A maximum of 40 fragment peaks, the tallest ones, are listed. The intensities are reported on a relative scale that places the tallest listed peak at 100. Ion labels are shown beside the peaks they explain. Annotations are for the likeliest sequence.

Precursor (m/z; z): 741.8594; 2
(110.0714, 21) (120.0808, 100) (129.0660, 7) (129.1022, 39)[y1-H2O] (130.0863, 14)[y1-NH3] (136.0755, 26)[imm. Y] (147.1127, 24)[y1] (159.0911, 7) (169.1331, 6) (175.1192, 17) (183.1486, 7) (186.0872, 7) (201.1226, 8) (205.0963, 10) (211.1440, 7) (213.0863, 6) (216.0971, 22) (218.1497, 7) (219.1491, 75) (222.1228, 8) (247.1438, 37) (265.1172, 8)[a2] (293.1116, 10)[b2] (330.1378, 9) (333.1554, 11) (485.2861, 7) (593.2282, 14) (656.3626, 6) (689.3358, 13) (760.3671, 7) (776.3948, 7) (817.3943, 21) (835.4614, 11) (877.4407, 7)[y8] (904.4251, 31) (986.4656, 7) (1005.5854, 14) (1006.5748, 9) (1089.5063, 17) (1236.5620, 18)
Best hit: YEEALMAAEISQK
Probability correct: 0.90
Chemical formula: C64H103N15O23S
Calculated monoisotopic mass: 1481.7072 Da
Mass error: -2.0 ppm
Intensity explained: 19%
Backbone bonds with an ion: 3 of 12
Source protein: Vacuolar protein sorting-associated protein 41 homolog (VPS41, P49754)
Position in protein: 375-387
Organism: Homo sapiens
Observed mass: 1481.704 Da

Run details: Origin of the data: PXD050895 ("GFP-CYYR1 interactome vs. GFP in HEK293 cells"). Organism(s): Homo sapiens. The proteins underwent trypsin digestion. MS/MS on Q Exactive HF-X, fragmentation by HCD.